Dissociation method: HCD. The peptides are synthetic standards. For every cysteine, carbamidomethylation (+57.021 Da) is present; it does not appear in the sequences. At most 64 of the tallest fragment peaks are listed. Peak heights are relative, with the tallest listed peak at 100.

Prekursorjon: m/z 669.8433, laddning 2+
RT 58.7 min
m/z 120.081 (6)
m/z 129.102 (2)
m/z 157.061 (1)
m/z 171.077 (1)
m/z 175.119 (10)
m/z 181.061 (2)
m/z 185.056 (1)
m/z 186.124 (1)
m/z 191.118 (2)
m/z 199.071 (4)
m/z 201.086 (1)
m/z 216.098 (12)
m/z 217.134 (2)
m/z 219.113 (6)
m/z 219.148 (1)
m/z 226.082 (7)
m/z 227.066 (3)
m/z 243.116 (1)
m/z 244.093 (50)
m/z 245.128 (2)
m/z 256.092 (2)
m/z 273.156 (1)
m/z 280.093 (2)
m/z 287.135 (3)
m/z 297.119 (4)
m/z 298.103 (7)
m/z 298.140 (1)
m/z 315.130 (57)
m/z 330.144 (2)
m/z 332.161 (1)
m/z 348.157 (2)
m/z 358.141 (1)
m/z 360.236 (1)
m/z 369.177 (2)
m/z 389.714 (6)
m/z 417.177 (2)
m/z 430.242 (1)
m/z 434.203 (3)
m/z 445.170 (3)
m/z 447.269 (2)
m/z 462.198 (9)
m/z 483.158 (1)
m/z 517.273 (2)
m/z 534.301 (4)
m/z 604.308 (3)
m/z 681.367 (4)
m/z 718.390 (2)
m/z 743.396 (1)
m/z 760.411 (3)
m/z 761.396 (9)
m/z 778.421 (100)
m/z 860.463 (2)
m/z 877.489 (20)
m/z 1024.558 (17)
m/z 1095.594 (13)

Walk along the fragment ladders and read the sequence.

Neutral mass 1337.672 Da (precursor m/z 669.8433, 2+).

For the y series, read from the C-terminus and start from water plus a proton (19.018):
y1 175.119: +156.101 = R
y3 360.236: +185.117 = possibly G + K (order not shown)
y4 447.269: +87.033 = S
y5 534.301: +87.032 = S
y6 681.367: +147.066 = F
y7 778.421: +97.054 = P
y8 877.489: +99.068 = V
y9 1024.558: +147.069 = F
y10 1095.594: +71.036 = A
Last y ion to MH+: 243.09 = possibly D + Q, or E + N, or G + W (order not shown)

In the b series, reading runs from the N-terminus and begins at a proton (1.007):
b2 244.093: +243.086 = possibly D + Q, or E + N, or G + W (order not shown)
b3 315.130: +71.037 = A
b4 462.198: +147.068 = F

Combined: <243.086>AFVPFSS<185.117>R. These steps give only the mass of each gap.

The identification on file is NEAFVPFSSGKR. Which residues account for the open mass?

- NE: calculated 243.086, observed 243.086
- GK: calculated 185.116, observed 185.117
The peptide's calculated mass is 1337.673 Da.

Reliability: 0.99
Fragment ions:
ion	m/z
y1	175.119
y3	360.236
y4	447.269
y5	534.301
y6	681.367
y7	778.421
y7^2	389.714
y8	877.489
y9	1024.558
y10	1095.594
b2	244.093
b3	315.130
b4	462.198
y4-NH3	430.242
y5-NH3	517.273
y7-H2O	760.411
y7-NH3	761.396
y8-NH3	860.463
y11-NH3^2	604.308
b2-H2O	226.082
b2-NH3	227.066
b3-H2O	297.119
b3-NH3	298.103
b4-NH3	445.170
a2	216.098
a3	287.135
a4	434.203
internal GK	186.124
internal AF-CO	191.118
internal EA	201.086
internal PF-CO	217.134
internal AF	219.113
internal PF	245.128
internal SGK	273.156
internal EAF-H2O	330.144
internal PFS	332.161
internal EAF	348.157
imm. F	120.081